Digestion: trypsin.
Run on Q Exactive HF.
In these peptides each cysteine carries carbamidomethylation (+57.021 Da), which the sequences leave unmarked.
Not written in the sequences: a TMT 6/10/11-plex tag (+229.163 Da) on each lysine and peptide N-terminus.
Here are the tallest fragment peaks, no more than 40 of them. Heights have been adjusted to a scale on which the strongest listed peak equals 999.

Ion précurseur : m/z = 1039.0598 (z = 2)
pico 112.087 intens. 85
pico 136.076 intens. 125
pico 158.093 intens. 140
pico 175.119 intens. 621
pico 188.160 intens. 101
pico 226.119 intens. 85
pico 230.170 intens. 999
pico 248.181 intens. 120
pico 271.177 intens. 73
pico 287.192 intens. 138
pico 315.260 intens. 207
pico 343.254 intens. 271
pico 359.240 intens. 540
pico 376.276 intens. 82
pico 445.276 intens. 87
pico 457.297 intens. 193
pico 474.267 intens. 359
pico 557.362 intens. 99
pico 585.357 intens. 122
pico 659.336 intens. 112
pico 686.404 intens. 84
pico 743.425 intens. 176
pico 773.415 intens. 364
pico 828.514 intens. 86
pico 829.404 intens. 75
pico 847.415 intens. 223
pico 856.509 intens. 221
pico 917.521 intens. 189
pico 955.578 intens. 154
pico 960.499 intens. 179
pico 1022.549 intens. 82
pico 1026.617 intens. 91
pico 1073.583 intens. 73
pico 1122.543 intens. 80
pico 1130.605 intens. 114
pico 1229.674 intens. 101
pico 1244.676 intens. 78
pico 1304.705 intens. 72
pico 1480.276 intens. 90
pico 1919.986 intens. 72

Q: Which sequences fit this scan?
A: LNQTGLVAYDAIDDALR, secure

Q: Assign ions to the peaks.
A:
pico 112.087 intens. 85 immonium R-NH3
pico 136.076 intens. 125 immonium Y
pico 158.093 intens. 140 y1-NH3
pico 175.119 intens. 621 y1
pico 188.160 intens. 101 unknown
pico 226.119 intens. 85 unknown
pico 230.170 intens. 999 whole tag
pico 248.181 intens. 120 unknown
pico 271.177 intens. 73 y2-NH3
pico 287.192 intens. 138 unknown
pico 315.260 intens. 207 a1
pico 343.254 intens. 271 b1
pico 359.240 intens. 540 y3
pico 376.276 intens. 82 unknown
pico 445.276 intens. 87 unknown
pico 457.297 intens. 193 b2
pico 474.267 intens. 359 y4
pico 557.362 intens. 99 a3
pico 585.357 intens. 122 b3
pico 659.336 intens. 112 y12-NH3 2+
pico 686.404 intens. 84 b4
pico 743.425 intens. 176 b5
pico 773.415 intens. 364 y7
pico 828.514 intens. 86 a6
pico 829.404 intens. 75 unknown
pico 847.415 intens. 223 unknown
pico 856.509 intens. 221 b6
pico 917.521 intens. 189 unknown
pico 955.578 intens. 154 b7
pico 960.499 intens. 179 unknown
pico 1022.549 intens. 82 unknown
pico 1026.617 intens. 91 b8
pico 1073.583 intens. 73 unknown
pico 1122.543 intens. 80 y10
pico 1130.605 intens. 114 unknown
pico 1229.674 intens. 101 unknown
pico 1244.676 intens. 78 unknown
pico 1304.705 intens. 72 b10
pico 1480.276 intens. 90 unknown
pico 1919.986 intens. 72 unknown

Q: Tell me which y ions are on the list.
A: y1, y3, y4, y7 and y10.